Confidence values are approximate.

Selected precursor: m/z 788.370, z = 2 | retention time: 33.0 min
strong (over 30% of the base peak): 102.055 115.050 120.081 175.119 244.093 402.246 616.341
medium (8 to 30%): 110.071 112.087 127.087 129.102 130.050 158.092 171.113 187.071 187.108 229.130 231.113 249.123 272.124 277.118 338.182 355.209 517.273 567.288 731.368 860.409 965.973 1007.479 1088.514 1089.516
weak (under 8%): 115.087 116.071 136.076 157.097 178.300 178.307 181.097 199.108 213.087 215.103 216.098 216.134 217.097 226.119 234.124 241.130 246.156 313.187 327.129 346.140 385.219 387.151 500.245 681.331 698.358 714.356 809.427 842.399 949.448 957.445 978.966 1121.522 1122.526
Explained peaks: {"imm E": 102.055, "imm R-NH3": 112.087, "imm F": 120.081, "int(GV-CO)": 129.102, "int(GV)": 157.097, "y1-NH3": 158.092, "int(VA)": 171.113, "y1": 175.119, "int(DV-CO)": 187.108, "b2": 213.087, "int(DV)": 215.103, "y2-NH3": 229.130, "y2": 246.156, "int(FE-CO)": 249.123, "int(VDG)": 272.124, "int(FE)": 277.118, "b3": 327.129, "y4-NH3": 385.219, "int(DVDG)": 387.151, "y4": 402.246, "y5-NH3": 500.245, "y5": 517.273, "y6": 616.341, "y7": 731.368, "y8-H2O": 842.399, "y8": 860.409, "y9": 1007.479, "y10": 1121.522, "y10 isotope": 1122.526}
Match: PDNKNFEDVDGVAR (confidence 99%)
PTMs: none | Chemical formula: C66H102N20O25 | Calculated mass: 1574.7325 Da | Share of listed intensity explained: 60% | Residues the ladder does not order: P1-D2, G11-V12

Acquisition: The sample originates from Scylla paramamosain. Proteins were subjected to digestion with trypsin. Mass spectrometer: Orbitrap Fusion Lumos. Fragmentation method: HCD.